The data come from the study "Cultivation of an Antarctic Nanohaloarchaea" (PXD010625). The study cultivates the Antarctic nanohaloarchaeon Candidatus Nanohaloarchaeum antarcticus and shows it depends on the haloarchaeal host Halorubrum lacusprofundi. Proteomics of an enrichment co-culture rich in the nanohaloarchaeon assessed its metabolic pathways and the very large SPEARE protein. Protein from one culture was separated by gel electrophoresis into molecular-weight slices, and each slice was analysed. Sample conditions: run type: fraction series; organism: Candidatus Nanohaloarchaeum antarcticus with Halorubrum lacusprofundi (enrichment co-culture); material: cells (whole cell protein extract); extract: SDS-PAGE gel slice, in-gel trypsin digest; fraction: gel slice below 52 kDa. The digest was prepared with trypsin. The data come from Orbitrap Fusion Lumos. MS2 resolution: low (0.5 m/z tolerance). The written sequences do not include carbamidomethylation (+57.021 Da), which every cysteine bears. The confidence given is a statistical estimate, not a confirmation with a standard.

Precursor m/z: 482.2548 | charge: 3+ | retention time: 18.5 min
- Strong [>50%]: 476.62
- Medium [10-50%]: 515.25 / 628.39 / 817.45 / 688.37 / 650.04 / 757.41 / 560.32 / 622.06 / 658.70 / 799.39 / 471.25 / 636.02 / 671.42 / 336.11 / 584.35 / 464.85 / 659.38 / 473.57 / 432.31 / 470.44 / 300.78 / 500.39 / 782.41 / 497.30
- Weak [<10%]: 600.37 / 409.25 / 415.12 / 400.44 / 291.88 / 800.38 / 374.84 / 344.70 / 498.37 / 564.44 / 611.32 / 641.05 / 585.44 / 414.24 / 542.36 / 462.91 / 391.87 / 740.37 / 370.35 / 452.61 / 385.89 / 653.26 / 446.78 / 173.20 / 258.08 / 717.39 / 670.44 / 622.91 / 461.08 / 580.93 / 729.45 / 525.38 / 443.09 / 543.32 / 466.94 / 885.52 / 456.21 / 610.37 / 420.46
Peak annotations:
* 344.70 = y5++ or y8+++
* 409.25 = y6++
* 432.31 = y3
* 476.62 = precursor-H2O+++
* 497.30 = b4-H2O
* 515.25 = b4
* 542.36 = y4-H2O
* 560.32 = y4
* 580.93 = y9++
* 610.37 = b5-H2O
* 628.39 = b5
* 650.04 = b10++ or y10-H2O++
* 688.37 = y5
* 740.37 = b6-NH3
* 757.41 = b6
* 799.39 = y6-H2O
* 800.38 = y6-H2O iso1
* 817.45 = y6
* 885.52 = b7
Peptide candidates:
1) QRETIEQQREK | 0.99
PTMs: none
Molecular formula: C58H101N21O22
Precursor mass error: -0.3 ppm
Share of listed intensity explained: 52%
Backbone bonds with an ion: 6 of 10
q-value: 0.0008
Precursor neutral mass: 1443.743 Da
Order taken from the database: Q1-R2, E3-T4, R9-K11